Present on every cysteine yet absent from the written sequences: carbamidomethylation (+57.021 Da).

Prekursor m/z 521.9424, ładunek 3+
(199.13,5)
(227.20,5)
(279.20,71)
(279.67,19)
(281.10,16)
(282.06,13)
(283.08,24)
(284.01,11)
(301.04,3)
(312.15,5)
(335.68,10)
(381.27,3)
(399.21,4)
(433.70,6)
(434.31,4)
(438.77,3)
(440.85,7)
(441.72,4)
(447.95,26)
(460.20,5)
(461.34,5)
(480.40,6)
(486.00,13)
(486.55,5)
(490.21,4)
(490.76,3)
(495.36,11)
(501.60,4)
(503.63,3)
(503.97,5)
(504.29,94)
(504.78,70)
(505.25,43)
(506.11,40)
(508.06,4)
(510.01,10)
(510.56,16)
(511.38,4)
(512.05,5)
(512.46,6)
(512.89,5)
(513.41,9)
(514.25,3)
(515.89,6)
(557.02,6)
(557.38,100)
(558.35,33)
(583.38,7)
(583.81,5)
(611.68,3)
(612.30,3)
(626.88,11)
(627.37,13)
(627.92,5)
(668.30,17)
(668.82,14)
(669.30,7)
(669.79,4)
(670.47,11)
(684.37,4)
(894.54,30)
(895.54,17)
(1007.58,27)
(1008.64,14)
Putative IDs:
#1 (pyro)-QAESERPILPANQK	fairly confident
Mods: cyclisation to pyroglutamate on the N-terminus; Precursor mass error: +0.1 ppm; Backbone bonds with an ion: 6 of 13; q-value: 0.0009; Protein match: Microprocessor complex subunit DGCR8 (DGCR8, Q8WYQ5); Protein positions: 475-488; Protein's organism: Homo sapiens; Order not shown by the fragments: Q1-E3, E5-R6, P7-I8, A11-K14
What each peak is:
(199.13,5) (unknown)
(227.20,5) (unknown)
(279.20,71) (y5++)
(279.67,19) (unknown)
(281.10,16) (unknown)
(282.06,13) (unknown)
(283.08,24) (unknown)
(284.01,11) (unknown)
(301.04,3) (unknown)
(312.15,5) (b3)
(335.68,10) (y6++)
(381.27,3) (b4-H2O)
(399.21,4) (b4)
(433.70,6) (unknown)
(434.31,4) (unknown)
(438.77,3) (unknown)
(440.85,7) (y8++)
(441.72,4) (unknown)
(447.95,26) (b8++)
(460.20,5) (y4)
(461.34,5) (unknown)
(480.40,6) (unknown)
(486.00,13) (unknown)
(486.55,5) (unknown)
(490.21,4) (unknown)
(490.76,3) (unknown)
(495.36,11) (b9-H2O++)
(501.60,4) (unknown)
(503.63,3) (unknown)
(503.97,5) (unknown)
(504.29,94) (b9++)
(504.78,70) (unknown)
(505.25,43) (unknown)
(506.11,40) (unknown)
(508.06,4) (unknown)
(510.01,10) (unknown)
(510.56,16) (unknown)
(511.38,4) (unknown)
(512.05,5) (unknown)
(512.46,6) (unknown)
(512.89,5) (unknown)
(513.41,9) (unknown)
(514.25,3) (unknown)
(515.89,6) (unknown)
(557.02,6) (unknown)
(557.38,100) (y5)
(558.35,33) (y5 13C)
(583.38,7) (y10++)
(583.81,5) (unknown)
(611.68,3) (unknown)
(612.30,3) (unknown)
(626.88,11) (y11++)
(627.37,13) (unknown)
(627.92,5) (unknown)
(668.30,17) (unknown)
(668.82,14) (unknown)
(669.30,7) (unknown)
(669.79,4) (unknown)
(670.47,11) (y6)
(684.37,4) (b6)
(894.54,30) (b8)
(895.54,17) (b8 13C)
(1007.58,27) (b9)
(1008.64,14) (b9 13C)

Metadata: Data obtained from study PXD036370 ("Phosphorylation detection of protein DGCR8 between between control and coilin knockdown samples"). The sample originates from Homo sapiens. Sample details: material: DGCR8 protein gel band; genotype: coilin knockdown; extract: in-gel tryptic digest. Cleavage enzyme: trypsin. MS2 spectra: CID, acquired on Orbitrap Fusion. Fragment m/z values are accurate only to about 0.5.